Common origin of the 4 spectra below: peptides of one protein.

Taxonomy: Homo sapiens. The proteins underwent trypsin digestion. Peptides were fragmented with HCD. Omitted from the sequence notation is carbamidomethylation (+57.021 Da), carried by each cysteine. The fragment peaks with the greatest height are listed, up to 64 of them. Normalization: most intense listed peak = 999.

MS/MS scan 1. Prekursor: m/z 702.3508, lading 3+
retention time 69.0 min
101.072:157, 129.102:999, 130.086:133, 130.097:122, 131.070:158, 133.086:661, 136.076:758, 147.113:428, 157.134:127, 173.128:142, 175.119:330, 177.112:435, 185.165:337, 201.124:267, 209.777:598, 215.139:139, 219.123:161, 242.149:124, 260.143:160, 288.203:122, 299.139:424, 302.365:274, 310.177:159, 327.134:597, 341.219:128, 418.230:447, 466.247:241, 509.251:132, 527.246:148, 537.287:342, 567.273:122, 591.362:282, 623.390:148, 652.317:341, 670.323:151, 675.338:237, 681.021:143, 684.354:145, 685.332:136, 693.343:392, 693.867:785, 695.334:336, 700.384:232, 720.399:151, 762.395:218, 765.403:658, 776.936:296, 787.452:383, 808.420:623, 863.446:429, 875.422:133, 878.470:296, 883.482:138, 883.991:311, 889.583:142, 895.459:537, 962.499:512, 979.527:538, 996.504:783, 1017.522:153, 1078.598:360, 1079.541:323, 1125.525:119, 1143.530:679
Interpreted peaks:
- 147.113: y1
- 310.177: y2
- 567.273: y4
- 695.334: y5
- 808.420: y6
- 895.459: y7
- 996.504: y8
- 1143.530: y9
- 260.143: b2
- 700.384: b6
- 863.446: b7
- 962.499: b8
- 129.102: y1-H2O
- 130.086: y1-NH3
- 1079.541: y9-CH4SO
- 1125.525: y9-H2O
- 681.021: precursor-CH4SO³⁺
- 101.072: imm(Q)
- 136.076: imm(Y)
Assignment: MKLAQQYVM(+15.99)TSLQQEYK
Match probability: 0.99
Alternative assignments: n/a

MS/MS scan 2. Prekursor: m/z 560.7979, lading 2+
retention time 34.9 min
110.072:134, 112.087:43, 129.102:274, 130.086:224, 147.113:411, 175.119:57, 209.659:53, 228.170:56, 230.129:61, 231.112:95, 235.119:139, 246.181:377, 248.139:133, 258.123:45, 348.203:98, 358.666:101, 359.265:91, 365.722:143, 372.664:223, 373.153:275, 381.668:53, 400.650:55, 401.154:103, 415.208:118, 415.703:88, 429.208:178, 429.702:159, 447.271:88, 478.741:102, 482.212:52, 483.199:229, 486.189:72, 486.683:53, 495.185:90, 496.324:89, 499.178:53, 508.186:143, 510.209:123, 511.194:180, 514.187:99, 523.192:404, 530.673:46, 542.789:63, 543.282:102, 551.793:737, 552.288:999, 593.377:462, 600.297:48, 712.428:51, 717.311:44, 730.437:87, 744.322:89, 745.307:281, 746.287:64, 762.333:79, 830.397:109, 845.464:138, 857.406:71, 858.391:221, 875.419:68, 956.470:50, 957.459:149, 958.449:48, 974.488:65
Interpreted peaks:
- 147.113: y1
- 246.181: y2
- 359.265: y3
- 496.324: y4
- 593.377: y5
- 730.437: y6
- 365.722: y6²⁺
- 845.464: y7
- 762.333: b6
- 381.668: b6²⁺
- 875.419: b7
- 974.488: b8
- 129.102: y1-H2O
- 130.086: y1-NH3
- 228.170: y2-H2O
- 258.123: b2-H2O
- 373.153: b3-H2O
- 510.209: b4-H2O
- 511.194: b4-NH3
- 744.322: b6-H2O
- 745.307: b6-NH3
- 372.664: b6-H2O²⁺
- 857.406: b7-H2O
- 858.391: b7-NH3
- 429.208: b7-H2O²⁺
- 429.702: b7-NH3²⁺
- 956.470: b8-H2O
- 957.459: b8-NH3
- 478.741: b8-H2O²⁺
- 248.139: a2
- 551.793: precursor-H2O²⁺
- 552.288: precursor-NH3²⁺
- 235.119: HP internal
- 348.203: PHI internal
- 447.271: PHIV internal
- 110.072: imm(H)
Assignment: QFDHPHIVK
Match probability: 0.99
Alternative assignments: n/a

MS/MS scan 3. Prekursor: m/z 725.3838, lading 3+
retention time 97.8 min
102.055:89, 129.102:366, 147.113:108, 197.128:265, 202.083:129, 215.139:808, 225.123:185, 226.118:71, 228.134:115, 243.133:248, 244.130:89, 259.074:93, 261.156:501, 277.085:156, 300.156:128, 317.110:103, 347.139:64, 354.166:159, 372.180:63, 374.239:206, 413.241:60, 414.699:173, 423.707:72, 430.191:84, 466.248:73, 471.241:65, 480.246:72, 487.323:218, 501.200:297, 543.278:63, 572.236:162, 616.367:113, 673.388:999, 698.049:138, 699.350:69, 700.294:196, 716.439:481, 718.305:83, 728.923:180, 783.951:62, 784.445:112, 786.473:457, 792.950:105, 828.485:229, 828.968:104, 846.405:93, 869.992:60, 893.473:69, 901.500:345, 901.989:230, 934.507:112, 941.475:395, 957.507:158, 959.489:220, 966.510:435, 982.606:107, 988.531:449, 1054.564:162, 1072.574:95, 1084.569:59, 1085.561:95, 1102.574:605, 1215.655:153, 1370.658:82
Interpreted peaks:
- 147.113: y1
- 261.156: y2
- 374.239: y3
- 487.323: y4
- 616.367: y5
- 673.388: y6
- 786.473: y7
- 901.500: y8
- 988.531: y9
- 1102.574: y10
- 1215.655: y11
- 728.923: y13²⁺
- 792.950: y14²⁺
- 901.989: y16²⁺
- 966.510: y17²⁺
- 243.133: b2
- 372.180: b3
- 718.305: b6
- 846.405: b7
- 423.707: b7²⁺
- 959.489: b8
- 480.246: b8²⁺
- 1072.574: b9
- 957.507: b17²⁺
- 129.102: y1-H2O
- 244.130: y2-NH3
- 1084.569: y10-H2O
- 1085.561: y10-NH3
- 543.278: y10-NH3²⁺
- 783.951: y14-H2O²⁺
- 784.445: y14-NH3²⁺
- 869.992: y16-CH4SO²⁺
- 893.473: y16-NH3²⁺
- 934.507: y17-CH4SO²⁺
- 225.123: b2-H2O
- 354.166: b3-H2O
- 501.200: b4-H2O
- 572.236: b5-H2O
- 700.294: b6-H2O
- 414.699: b7-H2O²⁺
- 941.475: b8-H2O
- 471.241: b8-H2O²⁺
- 1054.564: b9-H2O
- 1370.658: b12-H2O
- 102.055: a1
- 215.139: a2
- 202.083: NS internal
- 228.134: LN internal
- 259.074: EM(+15.99)-H2O internal
- 277.085: EM(+15.99) internal
- 300.156: LGE internal
- 317.110: NSD internal
- 347.139: M(+15.99)AQ internal
- 413.241: LGEL internal
- 430.191: LNSD internal
Assignment: EIEM(+15.99)AQKLLNSDLGELINK
Match probability: 0.99
Alternative assignments: n/a

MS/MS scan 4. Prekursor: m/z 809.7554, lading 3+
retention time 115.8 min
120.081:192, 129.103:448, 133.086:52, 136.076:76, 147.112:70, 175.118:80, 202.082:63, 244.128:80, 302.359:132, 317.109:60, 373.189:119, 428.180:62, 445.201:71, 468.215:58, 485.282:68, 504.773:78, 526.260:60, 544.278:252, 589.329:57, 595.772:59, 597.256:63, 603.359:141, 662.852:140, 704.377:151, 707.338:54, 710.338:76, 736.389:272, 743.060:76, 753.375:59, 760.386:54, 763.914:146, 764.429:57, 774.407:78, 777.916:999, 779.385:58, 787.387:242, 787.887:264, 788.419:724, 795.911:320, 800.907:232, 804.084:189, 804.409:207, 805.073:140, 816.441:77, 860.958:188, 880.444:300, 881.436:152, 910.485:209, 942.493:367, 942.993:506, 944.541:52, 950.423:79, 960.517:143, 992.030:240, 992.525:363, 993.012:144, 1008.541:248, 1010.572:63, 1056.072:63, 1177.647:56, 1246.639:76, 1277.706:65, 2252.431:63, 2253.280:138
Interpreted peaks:
- 147.112: y1
- 468.215: y4
- 597.256: y5
- 710.338: y6
- 880.444: y8
- 1008.541: y9
- 504.773: y9²⁺
- 1277.706: y12
- 860.958: y16²⁺
- 942.493: y17²⁺
- 992.030: y18²⁺
- 1056.072: y19²⁺
- 202.082: b2
- 317.109: b3
- 445.201: b4
- 544.278: b5
- 707.338: b6
- 950.423: b8
- 774.407: b14²⁺
- 129.103: y1-H2O
- 816.441: y8-CH4SO
- 944.541: y9-CH4SO
- 428.180: b4-NH3
- 526.260: b5-H2O
- 595.772: b11-NH3²⁺
- 788.419: precursor-CH4SO³⁺
- 804.084: precursor-NH3³⁺
- 136.076: imm(Y)
- 942.993: y17²⁺ M+1
- 992.525: y18²⁺ M+1
Assignment: SNDKVYENVTGLVKAVIEM(+15.99)SSK
Match probability: 0.99
Alternative assignments: n/a

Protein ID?
Focal adhesion kinase 1 (PTK2, Q05397).

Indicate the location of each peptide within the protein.
QFDHPHIVK (477-485), SNDKVYENVTGLVKAVIEMSSK (920-941), EIEMAQKLLNSDLGELINK (982-1000), MKLAQQYVMTSLQQEYK (1001-1017).

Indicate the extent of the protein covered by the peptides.
67 of 1052 residues; coverage 6%.